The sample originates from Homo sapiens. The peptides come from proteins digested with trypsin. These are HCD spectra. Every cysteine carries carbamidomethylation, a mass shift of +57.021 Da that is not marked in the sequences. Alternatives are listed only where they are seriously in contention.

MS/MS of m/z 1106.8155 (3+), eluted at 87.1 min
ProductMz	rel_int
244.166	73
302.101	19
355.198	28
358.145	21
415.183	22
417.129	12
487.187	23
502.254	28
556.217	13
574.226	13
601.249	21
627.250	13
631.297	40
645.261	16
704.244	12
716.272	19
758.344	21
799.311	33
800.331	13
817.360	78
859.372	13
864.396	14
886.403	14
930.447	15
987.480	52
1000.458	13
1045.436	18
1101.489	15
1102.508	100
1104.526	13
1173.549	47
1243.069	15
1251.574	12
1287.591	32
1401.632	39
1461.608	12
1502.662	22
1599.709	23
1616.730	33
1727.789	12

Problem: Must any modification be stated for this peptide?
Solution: Yes, this peptide carries deamidation on N22.

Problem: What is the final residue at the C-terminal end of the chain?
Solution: Lysine (K).

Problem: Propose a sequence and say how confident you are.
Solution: LADDADDTPMEESALQNTNNAN[Deamidated]GIWEEEPK
Match probability: 0.99

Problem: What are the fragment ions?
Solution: 244.166: y2; 502.254: y4; 631.297: y5; 817.360: y6; 930.447: y7; 987.480: y8; 1102.508: y9; 1173.549: y10; 1287.591: y11; 1401.632: y12; 1502.662: y13; 1616.730: y14; 1251.574: y22(2+); 1045.436: y28(3+); 415.183: b4; 601.249: b6; 716.272: b7; 355.198: y3-H2O; 1599.709: y14-NH3; 864.396: y15-NH3(2+); 1243.069: y22-NH3(2+); 799.311: b8-H2O; 302.101: internal ADD; 358.145: internal PME; 417.129: internal DDAD; 487.187: internal PMEE; 645.261: internal PMEESA